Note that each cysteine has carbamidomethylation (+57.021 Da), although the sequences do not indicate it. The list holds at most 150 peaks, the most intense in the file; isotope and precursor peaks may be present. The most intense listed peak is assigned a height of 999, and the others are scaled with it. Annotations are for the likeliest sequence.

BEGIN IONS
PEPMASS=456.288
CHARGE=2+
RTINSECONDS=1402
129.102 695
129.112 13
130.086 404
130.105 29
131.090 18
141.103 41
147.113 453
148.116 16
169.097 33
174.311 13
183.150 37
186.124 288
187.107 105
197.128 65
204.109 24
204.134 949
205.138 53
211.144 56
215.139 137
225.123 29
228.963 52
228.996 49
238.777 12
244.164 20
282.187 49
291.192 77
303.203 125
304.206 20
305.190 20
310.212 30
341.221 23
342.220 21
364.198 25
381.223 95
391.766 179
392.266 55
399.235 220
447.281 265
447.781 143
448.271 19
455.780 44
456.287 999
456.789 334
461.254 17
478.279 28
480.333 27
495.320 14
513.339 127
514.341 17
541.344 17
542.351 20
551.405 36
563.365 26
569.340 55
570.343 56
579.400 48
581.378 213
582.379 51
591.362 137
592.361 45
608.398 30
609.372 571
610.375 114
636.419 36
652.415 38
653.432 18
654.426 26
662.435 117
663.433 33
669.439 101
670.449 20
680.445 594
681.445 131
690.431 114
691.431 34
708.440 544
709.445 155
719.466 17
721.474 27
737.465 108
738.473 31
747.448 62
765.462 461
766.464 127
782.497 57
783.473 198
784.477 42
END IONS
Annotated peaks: y1-H2O at 129.102; immonium R at 129.112; y1-NH3 at 130.086; y1-H2O isotope at 130.105; y1-NH3 isotope at 131.090; y1 at 147.113; y1 isotope at 148.116; int PL-CO at 183.150; y2-H2O at 186.124; y2-NH3 at 187.107; y2 at 204.134; y2 isotope at 205.138; int PL at 211.144; a2 at 215.139; b2-H2O at 225.123; y3 at 303.203; y3 isotope at 304.206; b5++ at 305.190; int PLV at 310.212; b3-H2O at 381.223; y7++ at 391.766; y7++ isotope at 392.266; b3 at 399.235; prec-H2O++ at 447.281; prec-H2O++ isotope at 447.781; prec++ at 456.287; prec++ isotope at 456.789; b4-H2O at 478.279; y5 at 513.339; y5 isotope at 514.341; a5 at 581.378; a5 isotope at 582.379; b5-H2O at 591.362; b5-H2O isotope at 592.361; b5 at 609.372; b5 isotope at 610.375; y6-NH3 at 652.415; y6 at 669.439; y6 isotope at 670.449; a6 at 680.445; a6 isotope at 681.445; b6-H2O at 690.431; b6-H2O isotope at 691.431; b6 at 708.440; b6 isotope at 709.445; a7 at 737.465; a7 isotope at 738.473; b7-H2O at 747.448; b7 at 765.462; b7 isotope at 766.464
Candidate sequences: {"ELRPLVGK": 0.99}
Elemental formula: C41H74N12O11; Theoretical neutral mass: 910.5600 Da

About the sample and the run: Experimental condition: organism: Metallosphaera javensis and Candidatus Micrarchaeota ARM-1; material: whole cells; treatment: co-culture with symbiont ARM-1. Enzyme used for proteolysis: trypsin. Measured on Orbitrap Exploris 480 (HCD).